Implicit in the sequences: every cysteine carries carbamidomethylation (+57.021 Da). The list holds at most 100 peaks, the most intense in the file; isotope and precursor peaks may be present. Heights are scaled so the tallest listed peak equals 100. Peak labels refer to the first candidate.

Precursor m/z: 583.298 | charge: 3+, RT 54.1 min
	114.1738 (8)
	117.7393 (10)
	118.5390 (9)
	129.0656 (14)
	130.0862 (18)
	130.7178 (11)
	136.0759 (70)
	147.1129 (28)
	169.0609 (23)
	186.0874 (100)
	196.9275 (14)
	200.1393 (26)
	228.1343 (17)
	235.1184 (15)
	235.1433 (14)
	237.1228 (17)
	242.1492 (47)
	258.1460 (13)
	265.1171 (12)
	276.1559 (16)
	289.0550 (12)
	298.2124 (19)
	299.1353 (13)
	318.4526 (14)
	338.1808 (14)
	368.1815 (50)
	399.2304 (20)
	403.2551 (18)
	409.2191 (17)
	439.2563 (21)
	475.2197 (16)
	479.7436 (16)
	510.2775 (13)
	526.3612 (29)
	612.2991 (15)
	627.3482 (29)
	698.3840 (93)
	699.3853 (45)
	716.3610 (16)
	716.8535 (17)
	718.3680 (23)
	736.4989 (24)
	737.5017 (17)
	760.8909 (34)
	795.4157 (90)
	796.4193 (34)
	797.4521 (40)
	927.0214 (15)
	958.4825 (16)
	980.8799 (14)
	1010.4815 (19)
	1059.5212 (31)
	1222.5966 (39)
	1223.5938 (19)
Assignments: {"130.09": "y1-NH3", "136.08": "imm(Y)", "147.11": "y1", "169.06": "b2-NH3", "186.09": "b2", "200.14": "int QV-CO", "228.13": "int QV", "235.12": "int PH", "237.12": "int YT-CO", "242.15": "int QL", "258.15": "y2-H2O", "265.12": "int YT", "276.16": "y2", "409.22": "b4-H2O", "479.74": "y7^2+", "716.36": "y11-H2O^2+", "716.85": "y11-NH3^2+", "795.42": "y6", "796.42": "y6 M+1", "958.48": "y7", "1059.52": "y8", "1222.60": "y9", "1223.59": "y9 M+1"}
Leading candidate: GQLQVYTYPHWVEK
Confidence in the match: very high
Modified residues: none | Formula: C83H118N20O22 | Explained intensity: 50% | Backbone bonds with an ion: 7 of 13 | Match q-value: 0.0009 | Residues whose order the peaks leave open: G1-Q2, L3-V5, P9-V12

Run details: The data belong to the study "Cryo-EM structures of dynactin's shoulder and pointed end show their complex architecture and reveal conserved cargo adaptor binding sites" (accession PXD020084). Organism of origin: Homo sapiens. The sample: run type: fraction series; material: purified dynactin complex from brain; treatment: BS3 crosslinking; dose: 1.5 mM BS3; time: 2 hours crosslinking at 4 °C; extract: strong cation exchange crosslink enrichment; fraction: SCX fractions 16-17. The sample was digested using trypsin. What were the spectra measured on? Orbitrap Fusion Lumos.